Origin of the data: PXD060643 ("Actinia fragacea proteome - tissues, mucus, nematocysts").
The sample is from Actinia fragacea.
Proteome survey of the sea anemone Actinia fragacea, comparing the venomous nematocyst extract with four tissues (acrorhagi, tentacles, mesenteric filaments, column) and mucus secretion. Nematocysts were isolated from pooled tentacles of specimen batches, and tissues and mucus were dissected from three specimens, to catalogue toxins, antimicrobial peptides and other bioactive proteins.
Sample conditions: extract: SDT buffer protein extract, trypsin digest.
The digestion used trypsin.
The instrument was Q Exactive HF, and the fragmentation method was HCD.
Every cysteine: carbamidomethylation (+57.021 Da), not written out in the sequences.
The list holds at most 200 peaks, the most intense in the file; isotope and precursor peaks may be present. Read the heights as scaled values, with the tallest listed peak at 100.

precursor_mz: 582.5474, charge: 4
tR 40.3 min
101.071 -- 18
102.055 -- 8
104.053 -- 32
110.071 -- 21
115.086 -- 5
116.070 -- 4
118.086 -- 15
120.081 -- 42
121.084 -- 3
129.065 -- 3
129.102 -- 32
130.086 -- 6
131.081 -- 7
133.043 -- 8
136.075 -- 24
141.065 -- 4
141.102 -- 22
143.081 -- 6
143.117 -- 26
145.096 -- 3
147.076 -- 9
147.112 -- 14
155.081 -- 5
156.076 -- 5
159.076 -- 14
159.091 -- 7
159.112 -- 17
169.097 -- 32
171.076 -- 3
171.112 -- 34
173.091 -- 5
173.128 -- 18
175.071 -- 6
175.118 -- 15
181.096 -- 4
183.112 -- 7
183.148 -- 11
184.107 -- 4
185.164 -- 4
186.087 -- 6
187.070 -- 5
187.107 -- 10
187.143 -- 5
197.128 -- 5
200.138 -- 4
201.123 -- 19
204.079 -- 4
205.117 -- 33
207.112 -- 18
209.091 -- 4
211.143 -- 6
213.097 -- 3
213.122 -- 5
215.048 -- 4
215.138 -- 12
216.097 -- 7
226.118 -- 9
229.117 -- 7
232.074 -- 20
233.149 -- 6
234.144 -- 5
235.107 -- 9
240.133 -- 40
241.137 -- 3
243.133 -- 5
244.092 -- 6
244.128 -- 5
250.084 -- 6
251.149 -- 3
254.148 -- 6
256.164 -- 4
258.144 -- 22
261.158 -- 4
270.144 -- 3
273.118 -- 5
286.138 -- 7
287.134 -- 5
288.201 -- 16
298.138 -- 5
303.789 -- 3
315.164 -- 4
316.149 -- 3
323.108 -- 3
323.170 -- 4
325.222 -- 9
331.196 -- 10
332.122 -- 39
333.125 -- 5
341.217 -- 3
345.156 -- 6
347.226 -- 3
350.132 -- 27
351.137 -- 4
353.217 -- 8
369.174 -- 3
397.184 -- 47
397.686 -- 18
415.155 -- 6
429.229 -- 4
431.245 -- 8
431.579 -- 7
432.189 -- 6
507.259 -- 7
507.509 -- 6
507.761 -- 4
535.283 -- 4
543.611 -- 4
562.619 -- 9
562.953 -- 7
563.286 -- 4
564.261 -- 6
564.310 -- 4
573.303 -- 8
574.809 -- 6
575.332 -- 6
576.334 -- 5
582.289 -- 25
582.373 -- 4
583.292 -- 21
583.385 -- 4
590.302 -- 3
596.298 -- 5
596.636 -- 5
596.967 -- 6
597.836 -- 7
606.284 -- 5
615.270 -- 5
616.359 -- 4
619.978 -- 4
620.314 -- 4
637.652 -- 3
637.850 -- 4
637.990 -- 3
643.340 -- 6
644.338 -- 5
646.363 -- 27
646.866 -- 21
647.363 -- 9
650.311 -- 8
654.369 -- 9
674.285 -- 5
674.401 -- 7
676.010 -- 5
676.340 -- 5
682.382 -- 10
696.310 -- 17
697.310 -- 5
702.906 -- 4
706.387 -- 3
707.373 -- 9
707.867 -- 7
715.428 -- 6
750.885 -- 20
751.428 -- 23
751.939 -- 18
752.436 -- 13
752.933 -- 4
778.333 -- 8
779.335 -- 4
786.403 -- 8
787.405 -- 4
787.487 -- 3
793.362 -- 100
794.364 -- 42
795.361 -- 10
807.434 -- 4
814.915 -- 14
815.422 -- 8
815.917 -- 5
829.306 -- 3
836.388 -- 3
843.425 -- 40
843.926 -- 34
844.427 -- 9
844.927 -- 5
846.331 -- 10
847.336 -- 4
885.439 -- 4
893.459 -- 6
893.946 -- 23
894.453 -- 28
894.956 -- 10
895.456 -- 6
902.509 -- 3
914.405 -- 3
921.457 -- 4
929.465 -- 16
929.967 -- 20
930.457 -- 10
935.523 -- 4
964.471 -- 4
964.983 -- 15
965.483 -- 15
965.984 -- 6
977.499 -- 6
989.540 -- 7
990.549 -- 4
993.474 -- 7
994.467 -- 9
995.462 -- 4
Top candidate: IGMPAATGGASGAHFYRPPAELR
Certainty: 99%
PTMs: none
Molecular formula: C103H159N31O29S
Error: -1.5 ppm
Share of listed intensity explained: 35%
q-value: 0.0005
From protein: chitinase (LOC116307000, A0A6P8J0J2)
Protein positions: 277-299
Cleavage: one end was not made by the enzyme
Residues whose order the peaks leave open: I1-G2, G12-A13, F15-R17, P18-A20
Ion assignments: 120.08 F immonium, 240.13 int PAA, 843.43 y16++, 171.11 b2, 843.93 y16++ M+1, 104.05 M immonium, 894.45 y17++ M+1, 143.12 a2, 136.08 Y immonium, 893.95 y17++, 110.07 H immonium, 750.89 y13++, 929.97 y18++ M+1, 288.20 y2, 929.47 y18++, 175.12 y1, 965.48 y19++ M+1, 964.98 y19++, 814.92 y15++, 894.96 y17++ M+2, 682.38 y6, 844.43 y16++ M+2, 226.12 int AAT-H2O, 707.37 y12++, 562.62 y16+++, 786.40 y14++, 102.06 E immonium, 815.42 y15++ M+1, 216.10 int TGG, 507.26 y20++++, 562.95 y16+++ M+1, 895.46 y17++ M+3, 596.97 y17+++ M+2, 965.98 y19++ M+2, 507.51 y20++++ M+1, 186.09 int GGA, 643.34 y10++, 574.81 y9++, 298.14 int PAE, 273.12 int GGAS, 596.30 y17+++, 815.92 y15++ M+2, 596.64 y17+++ M+1, 844.93 y16++ M+3, 676.34 y20+++ M+1, 244.13 int AAT, 287.13 int ATGG, 676.01 y20+++, 885.44 y17-NH3++, 429.23 y10+++, 563.29 y16+++ M+2, 620.31 y18+++ M+1, 543.61 y15+++, 507.76 y20++++ M+2, 619.98 y18+++, 241.14 int PAA M+1, 637.65 b20+++, 637.99 b20+++ M+1, 121.08 F immonium M+1